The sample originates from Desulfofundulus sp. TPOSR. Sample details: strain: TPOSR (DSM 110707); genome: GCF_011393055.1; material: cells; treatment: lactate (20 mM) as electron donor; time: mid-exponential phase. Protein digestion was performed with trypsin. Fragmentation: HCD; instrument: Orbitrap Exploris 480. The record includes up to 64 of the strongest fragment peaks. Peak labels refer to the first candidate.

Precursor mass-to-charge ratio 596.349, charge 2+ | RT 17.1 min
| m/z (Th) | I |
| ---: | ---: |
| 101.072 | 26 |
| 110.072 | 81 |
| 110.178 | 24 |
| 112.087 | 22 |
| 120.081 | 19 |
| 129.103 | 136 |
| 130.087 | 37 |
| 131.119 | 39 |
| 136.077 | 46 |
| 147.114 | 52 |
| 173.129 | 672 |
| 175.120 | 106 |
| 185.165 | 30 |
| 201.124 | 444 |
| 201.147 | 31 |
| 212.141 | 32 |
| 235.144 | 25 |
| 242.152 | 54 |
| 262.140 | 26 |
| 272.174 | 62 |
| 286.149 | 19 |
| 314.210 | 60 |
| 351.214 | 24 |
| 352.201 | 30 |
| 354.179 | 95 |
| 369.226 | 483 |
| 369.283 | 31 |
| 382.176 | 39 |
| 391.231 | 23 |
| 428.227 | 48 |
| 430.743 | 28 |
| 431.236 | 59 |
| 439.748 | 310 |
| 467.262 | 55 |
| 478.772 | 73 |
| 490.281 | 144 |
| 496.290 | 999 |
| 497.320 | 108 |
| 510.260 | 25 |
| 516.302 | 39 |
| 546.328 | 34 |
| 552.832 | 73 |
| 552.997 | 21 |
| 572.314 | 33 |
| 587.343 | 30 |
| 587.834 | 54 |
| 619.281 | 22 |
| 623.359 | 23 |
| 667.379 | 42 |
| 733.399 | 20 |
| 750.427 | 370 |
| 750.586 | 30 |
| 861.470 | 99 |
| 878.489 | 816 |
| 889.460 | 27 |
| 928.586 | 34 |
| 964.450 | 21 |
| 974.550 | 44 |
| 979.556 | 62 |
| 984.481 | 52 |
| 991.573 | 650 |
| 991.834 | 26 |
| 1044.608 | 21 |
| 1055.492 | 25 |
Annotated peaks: 101.072 (imm. Q), 112.087 (imm. R-NH3), 173.129 (a2), 175.120 (y1), 201.124 (b2), 242.152 (int. IQ), 272.174 (y2), 314.210 (b3), 351.214 (y3-H2O), 352.201 (y3-NH3), 369.226 (y3), 382.176 (int. QD[-18.0106]GV), 430.743 (y8-H2O++), 431.236 (y8-NH3++), 439.748 (y8++), 496.290 (y9++), 497.320 (y4), 552.832 (y10++), 587.343 (p-H2O++), 587.834 (p-NH3++), 733.399 (y7-NH3), 750.427 (y7), 861.470 (y8-NH3), 878.489 (y8), 974.550 (y9-NH3), 991.573 (y9)
Match: SIIQD[-18.0106]GVKPPR (confidence 0.85)
Chemical formula: C53H90N16O15
Theoretical neutral mass: 1190.6772 Da
Share of listed intensity explained: 78%
Observed mass: 1190.683 Da
Order not fixed by the main ion series: D5-V7